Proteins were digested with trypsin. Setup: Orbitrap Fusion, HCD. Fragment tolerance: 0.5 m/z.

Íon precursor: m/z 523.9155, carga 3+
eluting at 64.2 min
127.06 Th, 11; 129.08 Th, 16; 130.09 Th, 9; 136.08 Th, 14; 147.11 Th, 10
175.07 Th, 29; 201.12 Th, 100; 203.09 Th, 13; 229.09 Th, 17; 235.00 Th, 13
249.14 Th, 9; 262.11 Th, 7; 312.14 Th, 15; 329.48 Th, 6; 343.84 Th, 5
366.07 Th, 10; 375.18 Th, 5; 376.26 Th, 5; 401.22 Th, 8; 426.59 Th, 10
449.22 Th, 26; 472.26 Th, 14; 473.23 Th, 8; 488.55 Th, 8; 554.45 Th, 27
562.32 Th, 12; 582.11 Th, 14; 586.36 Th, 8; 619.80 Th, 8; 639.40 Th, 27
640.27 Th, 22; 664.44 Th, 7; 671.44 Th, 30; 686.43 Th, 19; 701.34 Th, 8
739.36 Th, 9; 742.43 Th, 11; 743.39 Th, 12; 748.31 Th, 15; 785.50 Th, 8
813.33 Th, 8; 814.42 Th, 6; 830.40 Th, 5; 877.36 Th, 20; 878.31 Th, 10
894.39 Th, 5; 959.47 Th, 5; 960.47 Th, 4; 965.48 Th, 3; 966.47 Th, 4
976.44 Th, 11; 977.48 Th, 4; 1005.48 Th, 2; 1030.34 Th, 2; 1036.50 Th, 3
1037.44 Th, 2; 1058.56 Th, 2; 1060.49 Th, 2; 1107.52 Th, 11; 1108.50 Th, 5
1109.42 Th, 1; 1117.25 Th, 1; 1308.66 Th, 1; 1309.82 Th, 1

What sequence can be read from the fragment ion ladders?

Neutral mass 1568.725 Da (precursor m/z 523.9155, 3+).

With water plus a proton (19.018) as the starting point, the y ladder from the C-terminus reads:
y1 175.07: +156.05 = R
y2 312.14: +137.07 = H
y3 449.22: +137.08 = H
y4 562.32: +113.10 = L/I
y5 748.31: +185.99 = W
y6 877.36: +129.05 = E
y7 976.44: +99.08 = V
y8 1107.52: +131.08 = M
From the final y ion to the whole peptide (MH+): 462.21 = an open gap

These singly charged ions give only part of the sequence: [462.21]MVEWLHHR. L stands for leucine or isoleucine, which have the same mass.

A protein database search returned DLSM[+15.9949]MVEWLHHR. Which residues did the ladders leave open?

Gap 462.21 -> DLSM[+15.9949] (462.178)
Total: 1568.723 Da calculated, 1568.725 Da from the precursor.

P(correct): 0.95
Assignments: y1 (175.07), a2 (201.12), b2 (229.09), y2 (312.14), y5 2+ (375.18), y3 (449.22), y7 2+ (488.55), y8 2+ (554.45), y4 (562.32), y10 2+ (671.44), y5 (748.31), y6 (877.36), y6 M+1 (878.31), y7-NH3 (959.47), y7-NH3 M+1 (960.47), y7 (976.44), y7 M+1 (977.48), y8 (1107.52), y8 M+1 (1108.50)